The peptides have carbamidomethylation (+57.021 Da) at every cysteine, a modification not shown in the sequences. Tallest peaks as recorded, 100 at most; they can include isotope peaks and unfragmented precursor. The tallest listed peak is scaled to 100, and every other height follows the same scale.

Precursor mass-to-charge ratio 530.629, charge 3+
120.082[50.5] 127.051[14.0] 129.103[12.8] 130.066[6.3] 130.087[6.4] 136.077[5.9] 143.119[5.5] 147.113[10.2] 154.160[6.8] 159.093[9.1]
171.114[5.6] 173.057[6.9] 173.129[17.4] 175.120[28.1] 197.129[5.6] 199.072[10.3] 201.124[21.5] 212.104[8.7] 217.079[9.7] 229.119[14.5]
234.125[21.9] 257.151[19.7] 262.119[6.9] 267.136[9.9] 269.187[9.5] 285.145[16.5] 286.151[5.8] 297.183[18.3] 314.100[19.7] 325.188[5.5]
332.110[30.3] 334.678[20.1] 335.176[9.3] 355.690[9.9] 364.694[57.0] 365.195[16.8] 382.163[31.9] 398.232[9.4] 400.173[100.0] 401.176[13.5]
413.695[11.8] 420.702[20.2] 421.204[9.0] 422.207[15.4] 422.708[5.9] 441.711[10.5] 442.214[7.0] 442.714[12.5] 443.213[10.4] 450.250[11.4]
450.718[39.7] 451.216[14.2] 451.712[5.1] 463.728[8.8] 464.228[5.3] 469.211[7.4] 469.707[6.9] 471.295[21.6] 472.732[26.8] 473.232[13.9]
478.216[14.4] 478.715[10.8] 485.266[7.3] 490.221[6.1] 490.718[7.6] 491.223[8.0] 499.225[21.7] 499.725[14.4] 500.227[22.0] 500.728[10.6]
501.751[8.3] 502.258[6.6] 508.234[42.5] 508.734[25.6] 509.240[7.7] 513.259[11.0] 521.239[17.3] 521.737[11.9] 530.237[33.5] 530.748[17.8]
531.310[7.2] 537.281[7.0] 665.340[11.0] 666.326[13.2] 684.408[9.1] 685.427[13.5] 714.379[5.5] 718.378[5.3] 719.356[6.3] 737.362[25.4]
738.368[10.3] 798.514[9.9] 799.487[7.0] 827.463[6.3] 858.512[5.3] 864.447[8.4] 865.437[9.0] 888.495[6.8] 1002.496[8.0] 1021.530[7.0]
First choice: LGVQLQTIATDFQR - 90%
Modifications: none
Chemical formula: C70H116N20O22
Intensity explained: 11%
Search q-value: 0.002
Residues the ladder does not order: L1-G2, V3-I8, T10-D11, F12-Q13
Ion assignments:
120.082,immonium F
143.119,a(2)+
171.114,b(2)+
175.120,y(1)+
450.250,y(3)+
666.326,y(5)+
719.356,y(6)-H2O+
737.362,y(6)+
738.368,y(6)+ 13C

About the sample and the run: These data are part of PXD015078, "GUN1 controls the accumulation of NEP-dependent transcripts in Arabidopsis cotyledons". The specimen is from Arabidopsis thaliana. The sample: strain: Col-0; genotype: wild type; material: seedlings (cotyledons); treatment: none (no lincomycin); time: 6 days after sowing; extract: soluble protein fraction. Digestion enzyme: trypsin. Data acquired on Q Exactive.